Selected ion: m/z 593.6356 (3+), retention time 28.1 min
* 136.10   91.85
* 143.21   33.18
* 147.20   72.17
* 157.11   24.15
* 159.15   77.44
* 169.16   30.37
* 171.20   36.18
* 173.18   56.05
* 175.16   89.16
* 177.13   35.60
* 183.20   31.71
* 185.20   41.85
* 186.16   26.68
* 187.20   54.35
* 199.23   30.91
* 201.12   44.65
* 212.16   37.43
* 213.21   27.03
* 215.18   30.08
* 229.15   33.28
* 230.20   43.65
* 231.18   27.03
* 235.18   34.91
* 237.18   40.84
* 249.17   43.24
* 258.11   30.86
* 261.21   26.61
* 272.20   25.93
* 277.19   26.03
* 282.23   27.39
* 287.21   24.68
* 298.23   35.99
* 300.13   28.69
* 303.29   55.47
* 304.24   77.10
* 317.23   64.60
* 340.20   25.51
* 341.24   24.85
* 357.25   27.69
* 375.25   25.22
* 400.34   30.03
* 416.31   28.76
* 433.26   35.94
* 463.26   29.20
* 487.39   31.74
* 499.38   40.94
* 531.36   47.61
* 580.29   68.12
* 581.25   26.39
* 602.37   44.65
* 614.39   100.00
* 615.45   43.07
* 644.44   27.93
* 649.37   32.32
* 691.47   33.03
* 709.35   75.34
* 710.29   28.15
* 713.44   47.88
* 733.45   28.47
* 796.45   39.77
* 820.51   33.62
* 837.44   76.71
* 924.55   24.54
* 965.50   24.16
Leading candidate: KGTLVDVTQQEFEER (0.99)
Chemical formula: C76H123N21O28; Theoretical neutral mass: 1777.8846 Da; Mass error: +0.2 ppm; Matched intensity: 35%; Bonds covered: 12 of 14; Source protein: Insulin-like growth factor-binding protein complex acid labile subunit (LOC100577163, A0A7M7M5Q4); Position in protein: 88-102; Protein's organism: Apis mellifera; Precursor neutral mass: 1777.885 Da; Residues the ladder does not order: K1-T3
Marked peaks:
mz,ion
157.11,y(1)-H2O
175.16,y(1)
287.21,b(3)
304.24,y(2)
357.25,b(7)²⁺
400.34,b(4)
416.31,y(3)-NH3
433.26,y(3)
463.26,b(9)-NH3²⁺ or b(9)-H2O²⁺
499.38,b(5)
580.29,y(4)
581.25,y(4) isotope
614.39,b(6)
615.45,b(6) isotope
709.35,y(5)
710.29,y(5) isotope
713.44,b(7)
837.44,y(6)
924.55,b(9)-H2O
965.50,y(7)

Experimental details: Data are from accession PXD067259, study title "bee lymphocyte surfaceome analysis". Taxon: Apis mellifera. Experimental condition: material: hemocytes; extract: cell-surface tryptic shaving peptides. Proteins were cut into peptides with trypsin. Instrument and fragmentation method: Orbitrap Exploris 240, HCD. MS2 resolution: low (0.5 m/z tolerance).